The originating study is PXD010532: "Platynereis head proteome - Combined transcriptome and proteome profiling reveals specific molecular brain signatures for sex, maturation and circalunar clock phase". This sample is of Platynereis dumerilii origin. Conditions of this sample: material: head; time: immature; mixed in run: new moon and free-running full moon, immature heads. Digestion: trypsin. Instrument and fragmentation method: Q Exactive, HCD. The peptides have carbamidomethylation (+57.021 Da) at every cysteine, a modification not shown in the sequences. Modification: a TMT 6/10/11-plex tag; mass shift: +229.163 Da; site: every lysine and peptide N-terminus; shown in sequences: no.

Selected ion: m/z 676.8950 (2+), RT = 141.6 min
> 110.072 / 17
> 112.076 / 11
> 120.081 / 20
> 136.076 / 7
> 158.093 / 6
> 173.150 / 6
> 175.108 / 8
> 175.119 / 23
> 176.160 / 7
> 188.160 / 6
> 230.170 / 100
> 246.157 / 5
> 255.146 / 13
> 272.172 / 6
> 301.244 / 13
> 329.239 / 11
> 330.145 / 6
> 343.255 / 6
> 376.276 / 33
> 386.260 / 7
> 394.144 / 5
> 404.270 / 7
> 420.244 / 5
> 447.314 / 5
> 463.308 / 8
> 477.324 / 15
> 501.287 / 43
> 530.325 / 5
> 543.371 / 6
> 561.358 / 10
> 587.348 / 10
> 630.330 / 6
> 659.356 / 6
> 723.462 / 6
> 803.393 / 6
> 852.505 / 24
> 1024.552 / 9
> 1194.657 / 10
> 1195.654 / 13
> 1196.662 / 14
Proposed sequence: VGN[Deamidated]EFVTK
Chance of being right: 99%
Modified residues: deamidation on N3; Molecular formula: C56[13C]8H103N11[15N]2O18; Calculated mass: 1351.7753 Da; Mass error: +0.1 ppm; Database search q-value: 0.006; Order not shown by the fragments: F5-V6
Ions assigned:
120.081	imm F
230.170	cleaved tag
301.244	a(1)
329.239	b(1)
376.276	y(1)
386.260	b(2)
477.324	y(2)
501.287	b(3)
630.330	b(4)
723.462	y(4)
852.505	y(5)
1024.552	y(7)